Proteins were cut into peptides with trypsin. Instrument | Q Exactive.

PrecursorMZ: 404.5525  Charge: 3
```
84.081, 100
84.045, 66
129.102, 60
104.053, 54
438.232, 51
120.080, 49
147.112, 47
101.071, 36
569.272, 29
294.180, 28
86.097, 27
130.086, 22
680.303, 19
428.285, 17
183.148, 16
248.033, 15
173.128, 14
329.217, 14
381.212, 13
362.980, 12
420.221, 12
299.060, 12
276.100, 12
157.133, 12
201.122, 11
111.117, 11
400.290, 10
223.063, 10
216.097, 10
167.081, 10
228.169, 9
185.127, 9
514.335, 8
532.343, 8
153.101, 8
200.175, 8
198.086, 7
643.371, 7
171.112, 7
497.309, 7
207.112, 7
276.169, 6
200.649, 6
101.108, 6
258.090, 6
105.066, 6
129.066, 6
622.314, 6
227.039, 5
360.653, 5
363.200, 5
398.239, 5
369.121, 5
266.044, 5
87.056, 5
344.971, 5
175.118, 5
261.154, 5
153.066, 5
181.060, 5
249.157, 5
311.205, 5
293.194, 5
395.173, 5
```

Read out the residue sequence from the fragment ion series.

The precursor's neutral mass is 1210.636 Da, given m/z 404.5525 and charge 3+.

The y ladder begins at 19.018 (water plus a proton) and is read from the C-terminus:
y1 147.112: +128.094 = K
y2 294.180: +147.068 = F
y3 381.212: +87.032 = S
y4 438.232: +57.020 = G
y5 569.272: +131.040 = M
Last y ion to whole peptide (MH+): 642.37 = a stretch that the mass alone does not identify

Take a proton (1.007) as the start and read the b series from the N-terminus:
b2 228.169: +227.162 = tentatively K + V, order unknown
b3 329.217: +101.048 = T
b4 428.285: +99.068 = V
b6 643.371: +215.086 = tentatively N + T, or Q + S, order unknown

Result: [gap 227.162]TV[gap 215.086]MGSFK, incomplete where a mass is shown.

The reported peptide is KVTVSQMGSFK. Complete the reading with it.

Gap 227.162 -> KV (227.163)
Gap 215.086 -> SQ (215.091)
Peptide mass: 1210.638 Da (calculated).

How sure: 99%
What each peak is: 84.045 -> imm(Q-NH3), 84.081 -> imm(K-NH3), 101.071 -> imm(Q), 101.108 -> a1, 104.053 -> imm(M), 120.080 -> imm(F), 129.102 -> y1-H2O, 130.086 -> y1-NH3, 147.112 -> y1, 173.128 -> VT-CO internal, 198.086 -> SQ-H2O internal, 200.175 -> a2, 201.122 -> VT internal, 216.097 -> SQ internal, 228.169 -> b2, 249.157 -> b5-H2O++, 258.090 -> MGS-H2O internal, 276.100 -> MGS internal, 276.169 -> y2-H2O, 294.180 -> y2, 311.205 -> b3-H2O, 329.217 -> b3, 363.200 -> y3-H2O, 381.212 -> y3, 400.290 -> a4, 420.221 -> y4-H2O, 428.285 -> b4, 438.232 -> y4, 497.309 -> b5-H2O, 569.272 -> y5, 643.371 -> b6, 680.303 -> y6-NH3